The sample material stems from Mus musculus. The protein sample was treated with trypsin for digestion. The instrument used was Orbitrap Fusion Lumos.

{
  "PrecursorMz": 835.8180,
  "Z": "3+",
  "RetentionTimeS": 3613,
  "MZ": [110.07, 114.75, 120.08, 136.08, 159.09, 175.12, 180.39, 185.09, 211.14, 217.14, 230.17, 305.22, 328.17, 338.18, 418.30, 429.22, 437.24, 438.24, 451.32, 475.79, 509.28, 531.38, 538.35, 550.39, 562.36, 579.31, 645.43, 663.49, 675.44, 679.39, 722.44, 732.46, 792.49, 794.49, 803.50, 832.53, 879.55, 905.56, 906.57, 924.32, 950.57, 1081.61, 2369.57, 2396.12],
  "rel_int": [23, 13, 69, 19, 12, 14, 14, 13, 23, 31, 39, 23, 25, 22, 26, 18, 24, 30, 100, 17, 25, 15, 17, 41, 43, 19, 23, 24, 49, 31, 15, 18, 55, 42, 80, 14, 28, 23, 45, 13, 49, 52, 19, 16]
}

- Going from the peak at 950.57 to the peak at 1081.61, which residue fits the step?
  Delta = 131.04; match: methionine (M) (residue mass 131.04).

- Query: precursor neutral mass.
  Computed: 2504.432 Da. Method: (m/z − 1.00728) × 3.

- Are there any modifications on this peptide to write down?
  Yes, a TMTpro tag on the N-terminus and a TMTpro tag on K17.

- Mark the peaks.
  120.08 immonium F, 305.22 whole tag, 451.32 y1, 550.39 y2, 562.36 b3, 663.49 y3, 675.44 b4, 803.50 b5, 879.55 y5, 950.57 b6, 1081.61 b7

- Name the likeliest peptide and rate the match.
  [TMTpro]-GSILQFMPFTTVSELVK[TMTpro]
Probability: 99%
Alternative assignments: none found

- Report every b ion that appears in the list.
  b3, b4, b5, b6 and b7.